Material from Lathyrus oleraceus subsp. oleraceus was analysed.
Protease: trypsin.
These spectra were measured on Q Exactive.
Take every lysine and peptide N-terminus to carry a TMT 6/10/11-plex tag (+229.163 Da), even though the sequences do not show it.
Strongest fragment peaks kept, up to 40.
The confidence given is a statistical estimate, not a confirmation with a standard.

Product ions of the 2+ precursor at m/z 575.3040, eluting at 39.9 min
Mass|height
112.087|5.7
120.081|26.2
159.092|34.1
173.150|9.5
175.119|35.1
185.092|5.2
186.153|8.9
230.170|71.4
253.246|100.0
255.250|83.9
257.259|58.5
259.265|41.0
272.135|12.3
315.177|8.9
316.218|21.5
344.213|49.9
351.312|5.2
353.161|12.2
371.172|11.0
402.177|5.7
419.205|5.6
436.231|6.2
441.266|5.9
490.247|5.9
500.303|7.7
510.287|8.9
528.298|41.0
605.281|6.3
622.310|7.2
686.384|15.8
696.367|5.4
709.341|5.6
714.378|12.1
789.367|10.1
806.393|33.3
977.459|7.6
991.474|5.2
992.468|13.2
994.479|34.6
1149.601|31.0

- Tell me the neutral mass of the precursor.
  In daltons, 1148.593, from (m/z − 1.00728) × 2.

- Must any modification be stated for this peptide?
  No.

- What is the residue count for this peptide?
  Residues: 7.

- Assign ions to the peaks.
  m/z 112.087: immonium R-NH3
m/z 120.081: immonium F
m/z 159.092: immonium W
m/z 175.119: y1
m/z 230.170: whole tag
m/z 272.135: y2-NH3
m/z 316.218: a1
m/z 344.213: b1
m/z 353.161: internal-PSW-H2O
m/z 371.172: internal-PSW
m/z 419.205: y3-NH3
m/z 436.231: y3
m/z 441.266: b2
m/z 500.303: a3
m/z 510.287: b3-H2O
m/z 528.298: b3
m/z 605.281: y4-NH3
m/z 622.310: y4
m/z 686.384: a4
m/z 696.367: b4-H2O
m/z 709.341: y5
m/z 714.378: b4
m/z 789.367: y6-NH3
m/z 806.393: y6
m/z 1149.601: precursor

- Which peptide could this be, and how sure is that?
  NPSWFNR
Confidence: 99%

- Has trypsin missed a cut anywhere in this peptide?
  There are none.

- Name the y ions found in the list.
  y1, y3, y4, y5 and y6.